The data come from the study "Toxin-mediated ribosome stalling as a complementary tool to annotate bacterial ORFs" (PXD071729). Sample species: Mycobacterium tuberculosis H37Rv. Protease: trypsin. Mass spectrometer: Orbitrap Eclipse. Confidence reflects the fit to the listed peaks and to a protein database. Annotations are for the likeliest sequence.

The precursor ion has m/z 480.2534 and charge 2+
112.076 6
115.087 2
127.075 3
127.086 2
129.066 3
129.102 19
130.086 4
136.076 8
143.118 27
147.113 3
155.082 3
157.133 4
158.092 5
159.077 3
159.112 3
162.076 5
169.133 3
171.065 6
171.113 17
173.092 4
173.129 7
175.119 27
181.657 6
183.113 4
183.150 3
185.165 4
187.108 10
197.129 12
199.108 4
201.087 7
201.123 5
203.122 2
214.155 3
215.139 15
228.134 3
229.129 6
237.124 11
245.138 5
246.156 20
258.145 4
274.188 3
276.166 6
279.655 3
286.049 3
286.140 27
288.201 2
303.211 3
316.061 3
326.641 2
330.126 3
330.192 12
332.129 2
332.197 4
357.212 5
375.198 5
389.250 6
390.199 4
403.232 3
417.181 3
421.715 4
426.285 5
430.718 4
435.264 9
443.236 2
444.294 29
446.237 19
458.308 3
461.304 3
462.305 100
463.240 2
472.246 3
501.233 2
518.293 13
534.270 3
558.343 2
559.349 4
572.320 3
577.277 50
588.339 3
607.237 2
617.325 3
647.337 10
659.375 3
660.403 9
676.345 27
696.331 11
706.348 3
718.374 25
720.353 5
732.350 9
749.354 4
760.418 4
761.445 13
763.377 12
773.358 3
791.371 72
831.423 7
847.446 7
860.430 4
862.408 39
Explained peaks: 175.119 y_1 +R, 274.188 y_2 +V, 403.232 y_3 +E, 534.270 y_4 +M, 763.377 y_7 +GTA, 860.430 y_8 +P, 430.718 y_8^2+, 197.129 b_2 +VP, 158.092 y_1-NH3, 421.715 y_8-H2O^2+, 169.133 a_2
Sequence: VPGTAMEVR
Probability correct: 90%
PTMs: none
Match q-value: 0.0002
Protein: Glucose-6-phosphate 1-dehydrogenase 2 (zwf2, P9WN73)
Location: 418-426
Organism: Mycobacterium tuberculosis
Neutral mass: 958.492 Da
Likely co-fragmented peptide: VADVMAEAR, charge 2, m/z 481.24; its peaks: 171.113 b_2, 246.156 y_2, 286.140 b_3, 375.198 y_3, 446.237 y_4, 577.277 y_5, 676.345 y_6, 791.371 y_7, 862.408 y_8